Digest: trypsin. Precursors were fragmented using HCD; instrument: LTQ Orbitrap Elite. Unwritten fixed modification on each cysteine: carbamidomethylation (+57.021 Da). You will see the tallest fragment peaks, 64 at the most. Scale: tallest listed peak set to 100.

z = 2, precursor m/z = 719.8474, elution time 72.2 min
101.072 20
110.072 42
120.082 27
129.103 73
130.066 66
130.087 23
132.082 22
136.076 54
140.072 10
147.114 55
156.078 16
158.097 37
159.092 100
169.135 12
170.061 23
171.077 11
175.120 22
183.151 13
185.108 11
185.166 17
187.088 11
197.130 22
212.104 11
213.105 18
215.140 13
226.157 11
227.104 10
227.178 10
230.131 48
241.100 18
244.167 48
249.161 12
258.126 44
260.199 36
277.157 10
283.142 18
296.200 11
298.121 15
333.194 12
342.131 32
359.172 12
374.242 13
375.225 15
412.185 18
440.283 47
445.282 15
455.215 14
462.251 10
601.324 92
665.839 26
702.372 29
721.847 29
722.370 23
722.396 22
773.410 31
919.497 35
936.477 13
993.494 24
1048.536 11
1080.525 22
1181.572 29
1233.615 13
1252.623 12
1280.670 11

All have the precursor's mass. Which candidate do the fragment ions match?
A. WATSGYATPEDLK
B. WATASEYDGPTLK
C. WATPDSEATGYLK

Answer: A
The number of matched b and y ions is 13 for A, 7 for B and 7 for C.

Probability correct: 99%
Ion assignments: 159.092 is immonium W; 601.324 is y5; 129.103 is y1-H2O; 147.114 is y1; 136.076 is immonium Y; 230.131 is a2; 258.126 is b2; 260.199 is y2; 342.131 is internal PED; 773.410 is y7; 702.372 is y6; 1181.572 is y11; 993.494 is y9; 130.087 is y1-NH3; 1080.525 is y10; 375.225 is y3; 455.215 is internal PEDL; 936.477 is y8; 1252.623 is y12; 359.172 is b3